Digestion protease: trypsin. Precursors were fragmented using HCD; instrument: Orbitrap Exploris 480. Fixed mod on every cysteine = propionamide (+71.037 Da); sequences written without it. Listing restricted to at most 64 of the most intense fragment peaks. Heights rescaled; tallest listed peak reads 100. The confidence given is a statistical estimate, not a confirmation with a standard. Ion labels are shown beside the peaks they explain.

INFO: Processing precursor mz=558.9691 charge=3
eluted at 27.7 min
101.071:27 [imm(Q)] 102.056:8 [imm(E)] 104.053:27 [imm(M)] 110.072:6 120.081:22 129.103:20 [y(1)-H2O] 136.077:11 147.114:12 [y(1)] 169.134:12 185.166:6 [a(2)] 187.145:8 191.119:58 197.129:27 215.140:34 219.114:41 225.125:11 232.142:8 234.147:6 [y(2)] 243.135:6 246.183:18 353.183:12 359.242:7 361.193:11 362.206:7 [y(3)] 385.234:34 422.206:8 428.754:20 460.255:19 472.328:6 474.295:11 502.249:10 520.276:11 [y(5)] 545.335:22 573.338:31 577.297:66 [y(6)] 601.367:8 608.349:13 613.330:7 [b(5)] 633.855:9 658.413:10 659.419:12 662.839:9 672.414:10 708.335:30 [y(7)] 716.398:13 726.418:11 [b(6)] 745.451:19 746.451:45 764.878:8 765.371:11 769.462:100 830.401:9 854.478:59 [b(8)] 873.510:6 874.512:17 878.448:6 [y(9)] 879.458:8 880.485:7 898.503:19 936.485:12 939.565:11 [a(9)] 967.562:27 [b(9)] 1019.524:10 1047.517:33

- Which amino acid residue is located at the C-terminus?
  K (lysine).

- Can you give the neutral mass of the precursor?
  That works out to 1673.885 Da: (m/z − 1.00728) × 3.

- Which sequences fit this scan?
  IVRDELAGLMGGTQSK [almost certain, 99%]

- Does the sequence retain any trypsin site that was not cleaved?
  1, on the C-terminal side of R3.

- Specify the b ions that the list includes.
  b5, b6, b8 and b9.